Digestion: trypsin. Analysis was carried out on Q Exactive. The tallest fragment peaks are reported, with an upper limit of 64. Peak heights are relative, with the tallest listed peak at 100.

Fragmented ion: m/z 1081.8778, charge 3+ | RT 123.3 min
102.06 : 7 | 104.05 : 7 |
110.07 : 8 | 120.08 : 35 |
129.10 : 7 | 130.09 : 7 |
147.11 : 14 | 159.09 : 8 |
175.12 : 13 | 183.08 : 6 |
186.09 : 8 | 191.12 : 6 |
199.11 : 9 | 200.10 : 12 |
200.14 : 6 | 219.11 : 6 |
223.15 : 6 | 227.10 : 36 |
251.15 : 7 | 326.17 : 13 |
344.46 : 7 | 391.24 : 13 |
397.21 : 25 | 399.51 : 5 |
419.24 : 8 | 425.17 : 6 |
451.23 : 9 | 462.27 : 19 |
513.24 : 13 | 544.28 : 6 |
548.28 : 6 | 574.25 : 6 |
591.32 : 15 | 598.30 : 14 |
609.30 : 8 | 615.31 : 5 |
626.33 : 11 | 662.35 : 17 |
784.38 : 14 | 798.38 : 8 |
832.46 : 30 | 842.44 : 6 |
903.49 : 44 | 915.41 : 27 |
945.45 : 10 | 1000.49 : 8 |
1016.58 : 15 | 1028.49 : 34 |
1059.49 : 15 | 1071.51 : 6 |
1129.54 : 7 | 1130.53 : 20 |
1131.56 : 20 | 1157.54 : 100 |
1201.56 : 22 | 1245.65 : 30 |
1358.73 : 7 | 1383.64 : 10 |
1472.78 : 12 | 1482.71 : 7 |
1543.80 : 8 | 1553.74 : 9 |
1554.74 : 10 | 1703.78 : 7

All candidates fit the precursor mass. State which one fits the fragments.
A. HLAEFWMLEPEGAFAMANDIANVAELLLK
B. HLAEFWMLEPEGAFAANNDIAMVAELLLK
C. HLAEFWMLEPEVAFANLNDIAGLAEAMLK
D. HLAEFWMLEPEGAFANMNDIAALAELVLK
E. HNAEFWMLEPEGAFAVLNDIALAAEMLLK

Option C: HLAEFWMLEPEVAFANLNDIAGLAEAMLK. Compare the matched b and y ions: 9 for A, 9 for B, 22 for C, 9 for D and 2 for E.

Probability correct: 99%
Ion assignments:
ion	m/z
immonium E	102.06
immonium M	104.05
immonium H	110.07
immonium F	120.08
y1-H2O	129.10
y1-NH3	130.09
y1	147.11
immonium W	159.09
int. AN	186.09
int. AF-CO	191.12
int. EP-CO	199.11
int. AF	219.11
a2	223.15
int. EP	227.10
b2	251.15
int. PEV	326.17
y3	391.24
int. PEVA	397.21
b4	451.23
y4	462.27
int. PEVAF	544.28
y5	591.32
b5	598.30
int. PEVAFA	615.31
y6	662.35
b6	784.38
y8	832.46
y9	903.49
b7	915.41
y10	1016.58
b8	1028.49
a9	1129.54
b9	1157.54
y12	1245.65
y13	1358.73
b11	1383.64
y14	1472.78
b12	1482.71
y15	1543.80
b13	1553.74
b13 M+1	1554.74